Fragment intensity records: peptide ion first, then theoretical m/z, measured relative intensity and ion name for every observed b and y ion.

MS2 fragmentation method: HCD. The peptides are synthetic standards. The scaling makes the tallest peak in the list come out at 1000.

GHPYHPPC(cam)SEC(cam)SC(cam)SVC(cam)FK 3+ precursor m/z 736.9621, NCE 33
#1 (147.113,70) (y1+)
#2 (195.088,1000) (b2+)
#3 (292.140,12) (b3+)
#4 (294.181,112) (y2+)
#5 (454.212,236) (y3+)
#6 (455.204,81) (b4+)
#7 (553.280,17) (y4+)
#8 (592.263,107) (b5+)
#9 (640.312,43) (y5+)
#10 (760.785,58) (y12++)
#11 (800.343,39) (y6+)
#12 (809.312,580) (y13++)
#13 (877.841,78) (y14++)
#14 (878.337,90) (b15++)
#15 (887.375,47) (y7+)
#16 (959.373,12) (y15++)
#17 (1007.899,334) (y16++)
#18 (1047.406,72) (y8+)
#19 (1176.448,13) (y9+)
#20 (1263.480,45) (y10+)
#21 (1520.564,46) (y12+)
#22 (1617.616,121) (y13+)

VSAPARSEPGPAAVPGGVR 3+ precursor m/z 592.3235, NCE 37
#1 (175.119,102) (y1+)
#2 (187.108,85) (b2+)
#3 (243.145,147) (y5++)
#4 (258.145,8) (b3+)
#5 (274.187,6) (y2+)
#6 (292.679,3) (y6++)
#7 (328.198,20) (y7++)
#8 (331.209,18) (y3+)
#9 (388.230,101) (y4+)
#10 (399.709,4) (b8++)
#11 (412.243,39) (y9++)
#12 (440.754,2) (y10++)
#13 (448.235,3) (b9++)
#14 (476.746,16) (b10++)
#15 (485.283,1000) (y5+)
#16 (489.280,9) (y11++)
#17 (525.272,28) (b11++)
#18 (560.791,27) (b12++)
#19 (582.336,14) (b6+)
#20 (584.352,130) (y6+)
#21 (596.309,15) (b13++)
#22 (655.389,224) (y7+)
#23 (669.368,11) (b7+)
#24 (675.368,17) (y14++)
#25 (710.886,23) (y15++)
#26 (726.426,138) (y8+)
#27 (751.392,8) (b17++)
#28 (759.413,423) (y16++)
#29 (794.931,218) (y17++)
#30 (798.410,123) (b8+)
#31 (823.478,75) (y9+)
#32 (838.447,325) (y18++)
#33 (880.500,61) (y10+)
#34 (895.463,7) (b9+)
#35 (952.485,186) (b10+)
#36 (977.553,128) (y11+)
#37 (1106.595,10) (y12+)
#38 (1120.575,11) (b12+)
#39 (1191.612,50) (b13+)
#40 (1193.627,28) (y13+)
#41 (1290.680,7) (b14+)
#42 (1387.733,3) (b15+)
#43 (1501.776,3) (b17+)

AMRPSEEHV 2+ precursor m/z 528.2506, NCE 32
#1 (118.086,9) (y1+)
#2 (203.085,23) (b2+)
#3 (255.145,215) (y2+)
#4 (349.161,8) (y6++)
#5 (359.186,107) (b3+)
#6 (384.188,42) (y3+)
#7 (401.182,22) (b7++)
#8 (469.711,466) (b8++)
#9 (543.271,20) (b5+)
#10 (672.313,216) (b6+)
#11 (697.315,78) (y6+)
#12 (801.356,1000) (b7+)
#13 (853.416,10) (y7+)
#14 (938.415,44) (b8+)

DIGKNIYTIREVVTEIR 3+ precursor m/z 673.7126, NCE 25
#1 (175.119,111) (y1+)
#2 (229.118,201) (b2+)
#3 (286.140,48) (b3+)
#4 (288.203,763) (y2+)
#5 (414.235,66) (b4+)
#6 (501.291,45) (y8++)
#7 (528.278,40) (b5+)
#8 (557.833,47) (y9++)
#9 (587.833,51) (b10++)
#10 (608.356,61) (y10++)
#11 (617.362,61) (y5+)
#12 (641.362,58) (b6+)
#13 (652.354,58) (b11++)
#14 (689.888,359) (y11++)
#15 (701.888,77) (b12++)
#16 (746.430,198) (y12++)
#17 (751.422,62) (b13++)
#18 (803.452,1000) (y13++)
#19 (845.473,35) (y7+)
#20 (866.467,467) (b15++)
#21 (867.499,187) (y14++)
#22 (896.010,857) (y15++)